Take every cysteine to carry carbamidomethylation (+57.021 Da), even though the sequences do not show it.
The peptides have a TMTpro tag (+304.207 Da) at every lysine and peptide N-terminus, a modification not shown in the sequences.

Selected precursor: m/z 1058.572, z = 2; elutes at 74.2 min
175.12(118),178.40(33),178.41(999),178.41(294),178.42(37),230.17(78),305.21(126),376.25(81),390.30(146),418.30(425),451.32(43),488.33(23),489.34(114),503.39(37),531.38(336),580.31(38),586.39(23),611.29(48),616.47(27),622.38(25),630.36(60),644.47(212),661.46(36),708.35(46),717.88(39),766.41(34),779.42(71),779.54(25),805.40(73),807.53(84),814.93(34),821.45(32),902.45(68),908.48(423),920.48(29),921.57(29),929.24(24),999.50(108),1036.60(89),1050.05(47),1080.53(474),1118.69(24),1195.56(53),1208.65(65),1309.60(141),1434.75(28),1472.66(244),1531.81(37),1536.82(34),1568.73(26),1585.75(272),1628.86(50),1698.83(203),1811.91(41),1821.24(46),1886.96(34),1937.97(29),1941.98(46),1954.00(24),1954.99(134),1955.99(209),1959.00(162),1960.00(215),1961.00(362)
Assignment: LILYNDGDSLQYIER (prob. 90%)
Modifications: only the fixed ones
Formula: C89[13C]7H151N21[15N]2O30
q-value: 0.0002
Organism: Homo sapiens
Ion assignments: [(175.12, "y_1+"), (580.31, "y_4+"), (821.45, "y_6+"), (908.48, "y_7+"), (1080.53, "y_9+"), (1195.56, "y_10+"), (1309.60, "y_11+"), (1472.66, "y_12+"), (1585.75, "y_13+"), (1698.83, "y_14+"), (418.30, "b_1+"), (531.38, "b_2+"), (644.47, "b_3+"), (807.53, "b_4+"), (921.57, "b_5+"), (1036.60, "b_6+"), (1208.65, "b_8+"), (1536.82, "b_11+"), (1568.73, "y_13-NH3+"), (390.30, "a_1+"), (503.39, "a_2+"), (616.47, "a_3+"), (779.54, "a_4+"), (1050.05, "p-NH3++"), (305.21, "tag ion")]

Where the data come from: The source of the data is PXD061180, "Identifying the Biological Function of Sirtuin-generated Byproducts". The sample derives from Homo sapiens. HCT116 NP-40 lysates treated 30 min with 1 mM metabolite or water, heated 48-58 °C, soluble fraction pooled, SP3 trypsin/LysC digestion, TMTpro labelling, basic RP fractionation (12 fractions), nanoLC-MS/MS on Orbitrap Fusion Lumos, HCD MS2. Recorded for this sample: strain: HCT116; material: cell lysate; extract: soluble fraction after 48-58 °C heat gradient; multiplexed treatments: water control, O-acetyl-ADP-ribose, ADP-ribose, nicotinamide, NAD, AMP (1 mM each). For digestion, trypsin was used. Fragment spectra were generated by HCD and measured on Orbitrap Fusion Lumos.